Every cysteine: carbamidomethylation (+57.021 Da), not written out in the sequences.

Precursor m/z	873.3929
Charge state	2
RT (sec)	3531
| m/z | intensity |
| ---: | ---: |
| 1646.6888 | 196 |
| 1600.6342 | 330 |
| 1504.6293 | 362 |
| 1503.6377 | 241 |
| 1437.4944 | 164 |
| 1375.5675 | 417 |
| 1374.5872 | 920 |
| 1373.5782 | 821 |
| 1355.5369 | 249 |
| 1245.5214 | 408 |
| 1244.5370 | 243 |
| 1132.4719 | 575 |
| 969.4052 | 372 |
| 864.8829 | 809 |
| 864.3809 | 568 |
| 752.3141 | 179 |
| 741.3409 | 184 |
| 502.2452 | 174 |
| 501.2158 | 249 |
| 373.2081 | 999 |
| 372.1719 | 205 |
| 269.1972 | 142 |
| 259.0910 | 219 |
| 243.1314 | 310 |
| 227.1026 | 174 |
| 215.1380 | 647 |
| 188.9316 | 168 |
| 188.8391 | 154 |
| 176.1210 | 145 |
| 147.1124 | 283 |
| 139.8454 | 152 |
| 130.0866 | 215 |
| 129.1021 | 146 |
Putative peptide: EIEELYTNTEEPEK plus a sodium ion in place of a proton (+21.982 Da), site not determined
Conf.: 90%
Precursor neutral mass: 1744.771 Da
What each peak is: 129.1021 -> y1-H2O, 130.0866 -> y1-NH3, 147.1124 -> y1, 215.1380 -> a2, 227.1026 -> EP internal, 243.1314 -> b2, 259.0910 -> EE internal, 372.1719 -> b3, 373.2081 -> y3, 501.2158 -> b4, 502.2452 -> y4, 752.3141 -> y12^2, 864.3809 -> prec-H2O^2, 864.8829 -> prec-NH3^2, 969.4052 -> y8, 1132.4719 -> y9, 1244.5370 -> b10, 1355.5369 -> b11-H2O, 1373.5782 -> b11, 1374.5872 -> y11, 1503.6377 -> y12, 1504.6293 -> y12 isotope

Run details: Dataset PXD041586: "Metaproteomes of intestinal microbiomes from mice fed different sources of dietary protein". Experimental condition: strain: C57BL/6J; material: feces; treatment: 20% casein protein diet. The proteins were cleaved with trypsin. Fragmentation: HCD; instrument: Q Exactive HF.